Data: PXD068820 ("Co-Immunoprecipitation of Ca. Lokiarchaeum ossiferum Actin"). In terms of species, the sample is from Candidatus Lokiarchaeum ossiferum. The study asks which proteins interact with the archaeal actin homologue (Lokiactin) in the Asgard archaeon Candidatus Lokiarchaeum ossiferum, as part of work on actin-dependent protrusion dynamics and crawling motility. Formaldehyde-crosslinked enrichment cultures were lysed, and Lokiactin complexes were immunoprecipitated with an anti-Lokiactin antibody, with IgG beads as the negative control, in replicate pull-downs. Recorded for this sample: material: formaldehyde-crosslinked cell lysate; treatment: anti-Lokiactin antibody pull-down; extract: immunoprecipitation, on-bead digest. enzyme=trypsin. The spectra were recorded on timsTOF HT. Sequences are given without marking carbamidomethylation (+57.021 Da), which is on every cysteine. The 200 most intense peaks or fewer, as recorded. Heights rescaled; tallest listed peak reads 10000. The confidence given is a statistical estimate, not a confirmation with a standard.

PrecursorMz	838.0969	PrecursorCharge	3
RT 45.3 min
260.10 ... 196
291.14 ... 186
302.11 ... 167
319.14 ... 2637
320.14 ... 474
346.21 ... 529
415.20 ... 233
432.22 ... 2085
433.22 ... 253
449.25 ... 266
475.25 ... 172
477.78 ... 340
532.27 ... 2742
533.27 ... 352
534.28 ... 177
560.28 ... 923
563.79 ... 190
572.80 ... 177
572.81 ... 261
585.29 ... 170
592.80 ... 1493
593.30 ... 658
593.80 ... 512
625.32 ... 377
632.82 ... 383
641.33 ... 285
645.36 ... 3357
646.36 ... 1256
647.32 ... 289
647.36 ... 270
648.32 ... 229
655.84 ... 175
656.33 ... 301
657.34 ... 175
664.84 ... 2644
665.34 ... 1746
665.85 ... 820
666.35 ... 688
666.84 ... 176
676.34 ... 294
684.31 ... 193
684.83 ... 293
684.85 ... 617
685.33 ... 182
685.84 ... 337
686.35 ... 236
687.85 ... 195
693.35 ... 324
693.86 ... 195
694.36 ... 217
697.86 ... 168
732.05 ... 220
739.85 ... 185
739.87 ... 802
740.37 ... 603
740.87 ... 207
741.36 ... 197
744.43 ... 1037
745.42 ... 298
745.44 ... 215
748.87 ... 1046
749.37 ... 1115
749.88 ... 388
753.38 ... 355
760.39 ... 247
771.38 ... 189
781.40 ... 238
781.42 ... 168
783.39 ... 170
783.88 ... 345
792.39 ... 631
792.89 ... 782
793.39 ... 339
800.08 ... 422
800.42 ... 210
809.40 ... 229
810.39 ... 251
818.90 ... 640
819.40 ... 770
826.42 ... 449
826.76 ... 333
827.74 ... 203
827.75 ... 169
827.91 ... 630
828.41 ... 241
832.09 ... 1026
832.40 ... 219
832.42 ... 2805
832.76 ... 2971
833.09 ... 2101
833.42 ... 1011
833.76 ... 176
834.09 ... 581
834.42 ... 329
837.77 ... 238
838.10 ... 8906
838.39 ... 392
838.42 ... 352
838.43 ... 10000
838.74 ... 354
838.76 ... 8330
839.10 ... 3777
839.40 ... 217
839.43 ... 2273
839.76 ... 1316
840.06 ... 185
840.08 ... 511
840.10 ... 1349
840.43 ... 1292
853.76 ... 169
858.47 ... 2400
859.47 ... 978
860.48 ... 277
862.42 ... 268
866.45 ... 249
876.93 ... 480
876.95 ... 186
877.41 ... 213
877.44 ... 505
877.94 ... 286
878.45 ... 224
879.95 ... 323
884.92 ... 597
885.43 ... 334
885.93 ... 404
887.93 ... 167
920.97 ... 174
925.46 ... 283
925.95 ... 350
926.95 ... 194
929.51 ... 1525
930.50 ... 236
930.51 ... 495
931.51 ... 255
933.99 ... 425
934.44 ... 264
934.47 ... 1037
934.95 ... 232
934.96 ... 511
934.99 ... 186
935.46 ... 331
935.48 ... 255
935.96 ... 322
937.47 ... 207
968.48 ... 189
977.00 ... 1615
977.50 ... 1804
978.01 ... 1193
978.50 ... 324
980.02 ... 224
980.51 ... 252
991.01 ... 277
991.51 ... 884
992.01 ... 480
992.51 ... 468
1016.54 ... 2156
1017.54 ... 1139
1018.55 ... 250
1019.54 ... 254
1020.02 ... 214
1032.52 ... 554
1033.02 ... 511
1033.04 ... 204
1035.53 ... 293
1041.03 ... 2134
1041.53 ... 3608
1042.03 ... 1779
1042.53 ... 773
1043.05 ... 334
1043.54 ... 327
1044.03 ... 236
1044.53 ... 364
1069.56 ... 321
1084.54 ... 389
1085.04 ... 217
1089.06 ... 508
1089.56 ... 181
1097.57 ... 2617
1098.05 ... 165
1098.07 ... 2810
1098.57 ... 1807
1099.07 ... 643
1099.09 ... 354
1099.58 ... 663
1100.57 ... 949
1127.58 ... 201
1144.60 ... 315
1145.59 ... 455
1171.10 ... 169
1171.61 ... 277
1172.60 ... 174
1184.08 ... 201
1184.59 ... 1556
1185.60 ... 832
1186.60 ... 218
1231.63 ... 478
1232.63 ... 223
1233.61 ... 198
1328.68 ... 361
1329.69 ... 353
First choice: unidentified
Measured neutral mass: 2511.269 Da